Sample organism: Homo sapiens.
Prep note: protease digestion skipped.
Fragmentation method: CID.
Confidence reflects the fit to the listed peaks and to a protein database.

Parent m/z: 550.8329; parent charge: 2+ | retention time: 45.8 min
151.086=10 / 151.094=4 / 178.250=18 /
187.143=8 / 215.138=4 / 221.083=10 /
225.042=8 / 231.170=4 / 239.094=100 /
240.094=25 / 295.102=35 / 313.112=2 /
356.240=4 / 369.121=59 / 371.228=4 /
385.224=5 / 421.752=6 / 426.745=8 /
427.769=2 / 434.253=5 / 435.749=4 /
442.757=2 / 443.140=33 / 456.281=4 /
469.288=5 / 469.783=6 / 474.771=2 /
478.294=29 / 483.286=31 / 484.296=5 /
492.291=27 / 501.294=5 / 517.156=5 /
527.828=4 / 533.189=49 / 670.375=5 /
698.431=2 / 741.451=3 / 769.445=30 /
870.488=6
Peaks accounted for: y2 at 231.17, b3 at 356.24, b4 at 484.30, b5 at 670.38, b6 at 769.45, b6(2+) at 385.22, b7 at 870.49, b7(2+) at 435.75, b8(2+) at 492.29, b7-18(2+) at 426.75, b8-18(2+) at 483.29, a6 at 741.45
ID: RAKQWVTLV
Conf.: 99%
Alternative assignments: none
Formula: C51H85N15O12 | Calculated mass: 1099.6502 Da | Mass error: +0.9 ppm | Share of listed intensity explained: 23% | Protein match: Ras GTPase-activating-like protein IQGAP2 (IQGAP2, Q13576) | Residues: 534-542 | Protein's organism: Homo sapiens | Precursor neutral mass: 1099.651 Da